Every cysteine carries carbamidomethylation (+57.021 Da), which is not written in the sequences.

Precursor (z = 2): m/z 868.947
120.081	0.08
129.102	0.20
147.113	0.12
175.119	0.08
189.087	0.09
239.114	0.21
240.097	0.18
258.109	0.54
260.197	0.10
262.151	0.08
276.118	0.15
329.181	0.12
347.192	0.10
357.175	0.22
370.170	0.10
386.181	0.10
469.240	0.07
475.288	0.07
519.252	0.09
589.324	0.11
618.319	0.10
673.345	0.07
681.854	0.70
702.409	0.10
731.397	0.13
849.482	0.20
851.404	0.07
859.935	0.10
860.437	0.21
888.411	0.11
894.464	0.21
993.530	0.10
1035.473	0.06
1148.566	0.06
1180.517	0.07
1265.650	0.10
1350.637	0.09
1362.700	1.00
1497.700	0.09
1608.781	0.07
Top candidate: KDDSSQNIFLNTNLK [99%]
PTMs: none
Theoretical neutral mass: 1735.8741 Da
Source protein: Uncharacterized protein (PSYICH_LOCUS4384, A0A9P0CR35)
Protein positions: 6-20
Taxon: Psylliodes chrysocephalus
Measured neutral mass: 1735.879 Da
Interpreted peaks:
860.437 precursor-NH3^2
849.482 y(7)
129.102 y(1)-H2O
329.181 internal LNT
147.113 y(1)
589.324 y(5)
888.411 b(8)
260.197 y(2)
859.935 precursor-H2O^2
702.409 y(6)
120.081 imm F
475.288 y(4)
1608.781 y(14)
1035.473 b(9)
1148.566 b(10)

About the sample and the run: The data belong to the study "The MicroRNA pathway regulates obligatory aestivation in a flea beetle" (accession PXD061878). The sample originates from Psylliodes chrysocephalus. Sample details: material: whole body, adult females (pool of 4). Digestion protease: trypsin. Note that the data were acquired on Q Exactive with HCD fragmentation.